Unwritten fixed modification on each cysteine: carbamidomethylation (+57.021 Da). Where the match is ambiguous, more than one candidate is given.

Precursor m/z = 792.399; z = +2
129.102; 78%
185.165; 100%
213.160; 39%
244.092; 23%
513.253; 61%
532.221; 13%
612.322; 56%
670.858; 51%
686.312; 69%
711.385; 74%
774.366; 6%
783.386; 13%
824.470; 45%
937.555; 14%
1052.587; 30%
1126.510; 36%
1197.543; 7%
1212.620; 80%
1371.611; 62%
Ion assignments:
513.253  y5
612.322  y6 +V
711.385  y7 +V
824.470  y8 +I
937.555  y9 +L
1052.587  y10 +D
1212.620  y11 +C
670.858  y12++ +K
244.092  b2 +DQ
532.221  b4 +KC
783.386  p-H2O++
185.165  int. IV-CO
213.160  int. IV
Call: DQKCDLIVVGSHGR (0.99)
Molecular formula: C65H110N22O22S
Calculated mass: 1582.7886 Da
Explained intensity: 70%
Bond coverage: 8 of 13
Source protein: Universal stress protein (PP_2132, Q88L05)
Residues: 102-115
Organism: Pseudomonas putida
Order not fixed by the main ion series: D1-Q2, G10-R14

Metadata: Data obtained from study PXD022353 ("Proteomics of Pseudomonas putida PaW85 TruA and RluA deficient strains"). Material from Pseudomonas putida KT2440 was analysed. The sample: strain: PaW85 (KT2440 isogenic); material: whole cells; genotype: wild type; medium: M9 glucose + casamino acids; time: mid-log phase. Digestion: trypsin. The instrument was LTQ Orbitrap XL.